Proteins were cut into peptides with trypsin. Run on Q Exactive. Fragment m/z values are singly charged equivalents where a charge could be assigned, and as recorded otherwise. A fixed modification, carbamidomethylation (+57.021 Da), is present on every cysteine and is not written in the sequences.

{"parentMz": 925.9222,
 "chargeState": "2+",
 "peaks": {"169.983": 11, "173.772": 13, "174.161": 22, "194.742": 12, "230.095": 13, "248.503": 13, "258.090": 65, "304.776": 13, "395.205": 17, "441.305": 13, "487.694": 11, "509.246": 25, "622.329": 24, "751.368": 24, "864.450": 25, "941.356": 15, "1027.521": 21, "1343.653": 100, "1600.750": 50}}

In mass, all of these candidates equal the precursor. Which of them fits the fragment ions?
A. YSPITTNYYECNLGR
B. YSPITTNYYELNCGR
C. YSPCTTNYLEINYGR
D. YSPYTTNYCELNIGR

Option C. Compare the matched b and y ions: 1 for A, 1 for B, 8 for C and 1 for D.

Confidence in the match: secure
What each peak is:
mz,ion
230.095,int(PC-CO)
258.090,int(PC)
395.205,y3
509.246,y4
622.329,y5
751.368,y6
864.450,y7
1027.521,y8
1343.653,y11
1600.750,y13